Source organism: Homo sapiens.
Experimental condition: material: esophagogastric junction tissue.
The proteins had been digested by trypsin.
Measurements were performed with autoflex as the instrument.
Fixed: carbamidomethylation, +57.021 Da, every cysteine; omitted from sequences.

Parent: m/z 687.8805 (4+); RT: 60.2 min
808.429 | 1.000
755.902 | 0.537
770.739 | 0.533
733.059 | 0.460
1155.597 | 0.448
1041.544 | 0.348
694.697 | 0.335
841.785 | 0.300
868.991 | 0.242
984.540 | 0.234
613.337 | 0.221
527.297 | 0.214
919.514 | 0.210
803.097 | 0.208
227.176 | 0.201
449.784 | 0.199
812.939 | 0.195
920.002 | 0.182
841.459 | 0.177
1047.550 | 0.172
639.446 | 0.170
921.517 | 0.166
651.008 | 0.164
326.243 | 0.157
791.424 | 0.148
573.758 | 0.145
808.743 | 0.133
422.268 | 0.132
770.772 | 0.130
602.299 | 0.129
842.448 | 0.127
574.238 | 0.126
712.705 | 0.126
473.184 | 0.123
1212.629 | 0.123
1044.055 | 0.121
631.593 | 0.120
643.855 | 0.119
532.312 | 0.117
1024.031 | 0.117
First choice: ILVLDLDETLIHSHHDGVLRPTVR (90%)
PTMs: none; Chemical formula: C122H202N36O36; Theoretical neutral mass: 2747.5082 Da; Explained intensity: 53%; Measured neutral mass: 2747.493 Da
Labelled peaks:
808.429 | 1.000 y21+++
755.902 | 0.537 y13++
770.739 | 0.533 y20+++
733.059 | 0.460 unassigned
1155.597 | 0.448 y20++
1041.544 | 0.348 y18++
694.697 | 0.335 y18+++
841.785 | 0.300 unassigned
868.991 | 0.242 y15++
984.540 | 0.234 unassigned
613.337 | 0.221 y16+++
527.297 | 0.214 unassigned
919.514 | 0.210 y16++
803.097 | 0.208 unassigned
227.176 | 0.201 b2
449.784 | 0.199 unassigned
812.939 | 0.195 unassigned
920.002 | 0.182 unassigned
841.459 | 0.177 y22+++
1047.550 | 0.172 unassigned
639.446 | 0.170 unassigned
921.517 | 0.166 unassigned
651.008 | 0.164 unassigned
326.243 | 0.157 b3
791.424 | 0.148 b14-H2O++
573.758 | 0.145 unassigned
808.743 | 0.133 unassigned
422.268 | 0.132 unassigned
770.772 | 0.130 unassigned
602.299 | 0.129 unassigned
842.448 | 0.127 unassigned
574.238 | 0.126 unassigned
712.705 | 0.126 unassigned
473.184 | 0.123 int. DLDE
1212.629 | 0.123 unassigned
1044.055 | 0.121 unassigned
631.593 | 0.120 unassigned
643.855 | 0.119 y11++
532.312 | 0.117 unassigned
1024.031 | 0.117 unassigned